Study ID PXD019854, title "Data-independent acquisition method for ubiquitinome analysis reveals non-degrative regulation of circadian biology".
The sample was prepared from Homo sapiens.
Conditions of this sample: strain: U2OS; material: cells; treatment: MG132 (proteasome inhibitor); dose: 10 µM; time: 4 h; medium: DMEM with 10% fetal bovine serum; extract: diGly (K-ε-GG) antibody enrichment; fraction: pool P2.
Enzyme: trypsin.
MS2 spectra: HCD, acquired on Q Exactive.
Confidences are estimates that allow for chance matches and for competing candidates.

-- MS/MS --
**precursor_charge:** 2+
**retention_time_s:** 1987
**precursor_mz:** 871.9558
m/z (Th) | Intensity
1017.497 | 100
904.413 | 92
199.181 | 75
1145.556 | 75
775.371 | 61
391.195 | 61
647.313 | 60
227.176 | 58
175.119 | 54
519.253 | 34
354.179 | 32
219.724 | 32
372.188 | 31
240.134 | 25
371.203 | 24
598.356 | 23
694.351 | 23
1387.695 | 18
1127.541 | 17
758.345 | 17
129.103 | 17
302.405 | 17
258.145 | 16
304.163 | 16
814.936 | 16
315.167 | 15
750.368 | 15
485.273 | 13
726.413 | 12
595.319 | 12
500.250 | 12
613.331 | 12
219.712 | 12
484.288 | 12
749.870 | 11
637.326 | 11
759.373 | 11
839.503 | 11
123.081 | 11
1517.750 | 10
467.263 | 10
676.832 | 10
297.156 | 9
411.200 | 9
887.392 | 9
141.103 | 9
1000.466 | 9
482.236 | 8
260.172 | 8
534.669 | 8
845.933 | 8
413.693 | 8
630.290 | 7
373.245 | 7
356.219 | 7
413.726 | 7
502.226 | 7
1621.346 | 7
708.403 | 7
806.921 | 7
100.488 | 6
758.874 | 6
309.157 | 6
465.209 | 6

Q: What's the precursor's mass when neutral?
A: 1741.897 Da; that is (m/z − 1.00728) times 2.

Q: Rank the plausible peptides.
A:
1) LLEK(+114.04)QLEQQQSER [99%]

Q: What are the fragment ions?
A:
  175.119 y1
  304.163 y2
  391.195 y3
  519.253 y4
  647.313 y5
  775.371 y6
  904.413 y7
  1017.497 y8
  1145.556 y9
  1387.695 y10
  694.351 y10++
  758.874 y11++
  227.176 b2
  356.219 b3
  598.356 b4
  726.413 b5
  839.503 b6
  502.226 y4-NH3
  630.290 y5-NH3
  758.345 y6-NH3
  887.392 y7-NH3
  1000.466 y8-NH3
  500.250 y8-H2O++
  1127.541 y9-H2O
  749.870 y11-H2O++
  708.403 b5-H2O
  199.181 a2
  354.179 int EK(+114.04)-H2O
  371.203 int K(+114.04)Q
  372.188 int EK(+114.04)
  467.263 int LEK(+114.04)-H2O
  484.288 int K(+114.04)QL
  485.273 int LEK(+114.04)
  613.331 int LEK(+114.04)Q
  750.368 y11-H2O++ M+1
  759.373 y11++ M+1

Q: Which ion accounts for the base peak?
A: The peak at m/z 1017.497 is y8: the last 8 residues (LEQQQSER), charge 1+.

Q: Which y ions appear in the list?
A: y1, y2, y3, y4, y5, y6, y7, y8, y9, y10 and y11.

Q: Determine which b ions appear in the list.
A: b2, b3, b4, b5 and b6.